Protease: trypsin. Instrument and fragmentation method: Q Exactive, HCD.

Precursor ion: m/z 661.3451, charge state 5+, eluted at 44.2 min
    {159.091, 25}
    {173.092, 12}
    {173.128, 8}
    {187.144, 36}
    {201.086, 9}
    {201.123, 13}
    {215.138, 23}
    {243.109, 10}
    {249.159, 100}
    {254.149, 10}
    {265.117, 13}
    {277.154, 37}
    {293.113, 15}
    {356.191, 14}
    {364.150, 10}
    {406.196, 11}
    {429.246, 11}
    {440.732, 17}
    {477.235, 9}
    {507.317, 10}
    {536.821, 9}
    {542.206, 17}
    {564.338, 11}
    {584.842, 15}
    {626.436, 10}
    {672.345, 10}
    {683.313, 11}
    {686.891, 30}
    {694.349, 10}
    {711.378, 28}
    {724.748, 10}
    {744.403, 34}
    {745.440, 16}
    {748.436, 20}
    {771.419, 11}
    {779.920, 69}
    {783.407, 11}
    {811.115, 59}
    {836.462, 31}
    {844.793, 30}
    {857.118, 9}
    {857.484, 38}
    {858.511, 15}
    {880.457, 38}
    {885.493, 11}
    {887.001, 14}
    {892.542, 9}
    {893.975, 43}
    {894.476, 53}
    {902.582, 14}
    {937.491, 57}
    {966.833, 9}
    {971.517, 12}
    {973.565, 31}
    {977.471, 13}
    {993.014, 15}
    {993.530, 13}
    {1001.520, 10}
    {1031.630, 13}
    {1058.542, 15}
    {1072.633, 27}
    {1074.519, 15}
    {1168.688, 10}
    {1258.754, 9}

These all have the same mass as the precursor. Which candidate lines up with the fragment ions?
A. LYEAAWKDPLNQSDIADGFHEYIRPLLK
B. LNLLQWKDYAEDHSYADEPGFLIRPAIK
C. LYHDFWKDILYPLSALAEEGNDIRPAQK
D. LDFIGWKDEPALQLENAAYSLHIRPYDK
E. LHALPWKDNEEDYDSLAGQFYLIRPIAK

Which one? A, LYEAAWKDPLNQSDIADGFHEYIRPLLK. Matches (b and y ions) = 20 for A, 0 for B, 1 for C, 0 for D and 1 for E.

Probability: 0.99
Marked peaks:
159.091  immonium W
173.092  internal EA-CO
187.144  y3(2+)
201.086  internal EA
243.109  internal NQ
249.159  a2
265.117  internal YE-CO
277.154  b2
293.113  internal YE
356.191  internal LNQ
364.150  internal YEA
406.196  b3
477.235  b4
584.842  y9(2+)
626.436  y5
686.891  y11(2+)
744.403  y12(2+)
779.920  y13(2+)
836.462  y14(2+)
857.118  y22(3+)
893.975  y15(2+)
894.476  y15(2+) 13C
902.582  y7
937.491  y16(2+)
977.471  b8
993.014  y17-NH3(2+)
1001.520  y17(2+)
1031.630  y8
1058.542  y18(2+)
1074.519  b9
1168.688  y9